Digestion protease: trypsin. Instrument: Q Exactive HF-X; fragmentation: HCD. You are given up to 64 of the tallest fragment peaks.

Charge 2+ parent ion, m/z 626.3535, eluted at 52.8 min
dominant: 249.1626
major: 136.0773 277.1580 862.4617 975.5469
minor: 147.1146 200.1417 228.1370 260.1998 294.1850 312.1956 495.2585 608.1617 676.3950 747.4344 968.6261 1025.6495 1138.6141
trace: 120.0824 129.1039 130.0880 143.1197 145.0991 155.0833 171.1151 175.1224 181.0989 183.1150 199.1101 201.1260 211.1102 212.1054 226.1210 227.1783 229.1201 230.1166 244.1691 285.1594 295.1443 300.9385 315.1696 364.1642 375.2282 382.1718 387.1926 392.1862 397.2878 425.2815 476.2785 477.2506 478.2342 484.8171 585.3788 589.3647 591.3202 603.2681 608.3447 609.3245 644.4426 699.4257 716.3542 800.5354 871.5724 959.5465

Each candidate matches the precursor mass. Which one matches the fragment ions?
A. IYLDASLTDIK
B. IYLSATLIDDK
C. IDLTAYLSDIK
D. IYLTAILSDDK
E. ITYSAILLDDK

Answer: A (IYLDASLTDIK).

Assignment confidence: confident
Fragment assignments: 129.1039 is y1-H2O+; 130.0880 is y1-NH3+; 136.0773 is imm(Y); 147.1146 is y1+; 183.1150 is internal SL-H2O; 201.1260 is internal SL; 229.1201 is internal LD; 249.1626 is a2+; 260.1998 is y2+; 277.1580 is b2+; 375.2282 is y3+; 387.1926 is internal LDAS; 392.1862 is internal YLD; 476.2785 is y4+; 589.3647 is y5+; 676.3950 is y6+; 747.4344 is y7+; 862.4617 is y8+; 975.5469 is y9+; 1138.6141 is y10+
Apparently also in the isolation window: NLGPAGVTVAIIK, 2+, precursor 626.89. Ions: 228.1370 is b2+; 285.1594 is b3+; 644.4426 is y6+; 800.5354 is y8+; 871.5724 is y9+; 968.6261 is y10+; 1025.6495 is y11+